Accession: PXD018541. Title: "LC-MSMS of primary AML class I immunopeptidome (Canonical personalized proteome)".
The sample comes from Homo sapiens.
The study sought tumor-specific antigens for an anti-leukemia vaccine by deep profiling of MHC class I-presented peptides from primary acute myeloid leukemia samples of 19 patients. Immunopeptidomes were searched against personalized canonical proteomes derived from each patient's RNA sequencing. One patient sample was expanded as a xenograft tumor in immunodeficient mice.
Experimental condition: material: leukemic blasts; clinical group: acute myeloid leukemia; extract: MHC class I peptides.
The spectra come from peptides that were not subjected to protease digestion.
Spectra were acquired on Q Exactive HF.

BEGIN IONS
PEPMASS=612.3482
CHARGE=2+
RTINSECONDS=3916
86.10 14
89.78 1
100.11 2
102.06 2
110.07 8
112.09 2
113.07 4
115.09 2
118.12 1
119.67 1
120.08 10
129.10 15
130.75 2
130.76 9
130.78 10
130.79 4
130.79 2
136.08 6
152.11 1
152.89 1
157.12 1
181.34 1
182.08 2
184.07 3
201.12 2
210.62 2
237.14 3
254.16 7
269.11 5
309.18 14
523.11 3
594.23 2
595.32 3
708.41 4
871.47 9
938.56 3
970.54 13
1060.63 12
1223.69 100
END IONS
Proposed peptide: PRVYIGRLSY, probability 0.99
Formula: C57H90N16O14
Error: -0.3 ppm
Stretches of unproven order: P1-R2, G6-L8
Annotation:
parent	1223.69
imm(L/I)	86.10
y8	970.54
y7	871.47
b2	254.16
imm(Y)	136.08
y2	269.11
y6	708.41
b8-NH3	938.56
b2-NH3	237.14
y5	595.32
y1	182.08
imm(R-NH3)	112.09